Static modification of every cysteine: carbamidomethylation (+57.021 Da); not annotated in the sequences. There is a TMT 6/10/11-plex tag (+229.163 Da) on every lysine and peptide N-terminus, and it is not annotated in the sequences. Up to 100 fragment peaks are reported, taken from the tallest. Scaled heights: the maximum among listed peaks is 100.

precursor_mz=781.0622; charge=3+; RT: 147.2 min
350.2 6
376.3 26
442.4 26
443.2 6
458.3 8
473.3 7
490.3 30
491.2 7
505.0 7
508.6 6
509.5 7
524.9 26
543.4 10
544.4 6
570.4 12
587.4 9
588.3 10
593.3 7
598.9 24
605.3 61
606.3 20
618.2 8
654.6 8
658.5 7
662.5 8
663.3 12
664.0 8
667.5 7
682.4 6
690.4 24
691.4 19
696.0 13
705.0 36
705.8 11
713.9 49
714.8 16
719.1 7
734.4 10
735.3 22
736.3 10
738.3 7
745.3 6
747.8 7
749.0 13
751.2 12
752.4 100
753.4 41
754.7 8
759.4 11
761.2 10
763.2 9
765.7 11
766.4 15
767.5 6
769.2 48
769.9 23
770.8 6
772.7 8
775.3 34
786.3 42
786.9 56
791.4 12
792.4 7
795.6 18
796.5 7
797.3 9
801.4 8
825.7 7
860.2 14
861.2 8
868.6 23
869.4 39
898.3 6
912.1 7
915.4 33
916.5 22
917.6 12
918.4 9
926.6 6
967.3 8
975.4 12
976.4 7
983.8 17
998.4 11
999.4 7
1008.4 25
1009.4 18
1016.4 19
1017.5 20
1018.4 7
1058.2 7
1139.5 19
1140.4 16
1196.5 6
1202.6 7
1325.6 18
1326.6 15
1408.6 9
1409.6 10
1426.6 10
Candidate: VITFTGCMGETYFDNK [99%]
PTMs: only the fixed ones; Molecular formula: C99[13C]8H163N21[15N]2O31S2; Calculated monoisotopic mass: 2340.1536 Da; Cleavages seen: 13 of 15; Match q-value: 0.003; Organism: Homo sapiens; Order taken from the database: V1-I2, G6-C7
Assignments: [(376.3, "y1"), (442.4, "b2"), (443.2, "b2 isotope"), (458.3, "y5²⁺"), (473.3, "y2-NH3"), (490.3, "y2"), (491.2, "y2 isotope"), (543.4, "b3"), (570.4, "b8²⁺"), (598.9, "b9²⁺"), (605.3, "y3"), (606.3, "y3 isotope"), (663.3, "b10²⁺"), (667.5, "y9²⁺"), (690.4, "b4"), (705.0, "b11-H2O²⁺"), (713.9, "b11²⁺"), (734.4, "y4-H2O"), (738.3, "y10-H2O²⁺"), (752.4, "y4"), (753.4, "y4 isotope"), (775.3, "parent-H2O³⁺"), (786.3, "b12-H2O²⁺"), (791.4, "b5"), (792.4, "b5 isotope"), (795.6, "b12²⁺"), (898.3, "y5-NH3"), (915.4, "y5"), (916.5, "y5 isotope"), (926.6, "b14²⁺"), (1008.4, "b7"), (1009.4, "b7 isotope"), (1016.4, "y6"), (1139.5, "b8"), (1140.4, "b8 isotope"), (1196.5, "b9"), (1202.6, "y8"), (1325.6, "b10"), (1326.6, "b10 isotope"), (1408.6, "b11-H2O"), (1426.6, "b11")]

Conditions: Sample from Homo sapiens. Peptides were generated by digestion with trypsin. Recorded with CID fragmentation (instrument: Orbitrap Fusion). Fragment tolerance: 0.5 m/z.